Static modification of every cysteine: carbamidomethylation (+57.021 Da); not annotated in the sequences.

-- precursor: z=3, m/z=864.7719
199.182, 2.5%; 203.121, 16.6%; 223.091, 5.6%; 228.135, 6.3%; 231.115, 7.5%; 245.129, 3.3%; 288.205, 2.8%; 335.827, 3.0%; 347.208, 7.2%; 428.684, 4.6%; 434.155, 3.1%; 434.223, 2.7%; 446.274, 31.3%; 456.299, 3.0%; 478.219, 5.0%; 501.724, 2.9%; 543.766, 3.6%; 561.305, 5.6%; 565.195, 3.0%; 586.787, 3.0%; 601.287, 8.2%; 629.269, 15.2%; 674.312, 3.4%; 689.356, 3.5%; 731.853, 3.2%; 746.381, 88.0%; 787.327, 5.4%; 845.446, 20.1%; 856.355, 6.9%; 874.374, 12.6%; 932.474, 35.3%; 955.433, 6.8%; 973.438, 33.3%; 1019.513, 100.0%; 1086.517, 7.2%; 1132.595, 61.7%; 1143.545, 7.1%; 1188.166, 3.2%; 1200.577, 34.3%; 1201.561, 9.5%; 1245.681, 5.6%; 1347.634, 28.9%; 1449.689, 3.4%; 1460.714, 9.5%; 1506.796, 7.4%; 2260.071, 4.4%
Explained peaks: 288.205 is y2 +IR; 446.274 is y4 +GT; 561.305 is y5 +D; 689.356 is y6 +Q; 746.381 is y7 +G; 845.446 is y8 +V; 932.474 is y9 +S; 1019.513 is y10 +S; 1132.595 is y11 +I; 1245.681 is y12 +I; 1506.796 is y15 +GGF; 629.269 is b5; 787.327 is b7 +SA; 874.374 is b8 +S; 973.438 is b9 +V; 1086.517 is b10 +L; 543.766 is b10++; 1143.545 is b11 +G; 1200.577 is b12 +G; 1347.634 is b13 +F; 674.312 is b13++; 1460.714 is b14 +I; 856.355 is b8-H2O; 428.684 is b8-H2O++; 955.433 is b9-H2O; 478.219 is b9-H2O++; 228.135 is int. LGG
Plausible peptides: {"HYDNVSASVLGGFIISSVGQDGTIR": "very high"}
Mods: none | Molecular formula: C113H178N32O38 | Calculated mass: 2591.2980 Da | Precursor error: -1.6 ppm | Bonds covered: 17 of 24 | Observed mass: 2591.294 Da | Order not fixed by the main ion series: H1-V5, S6-A7, G22-T23, I24-R25

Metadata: Taxonomy: Nitrososphaera viennensis EN76. Recorded for this sample: strain: EN76; material: cells; treatment: copper limitation (TETA chelator); time: 13 days; extract: TRIzol protein extract. Enzyme: trypsin. Instrument for these spectra: Q Exactive Plus. Fragment m/z values are singly charged equivalents where a charge could be assigned, and as recorded otherwise.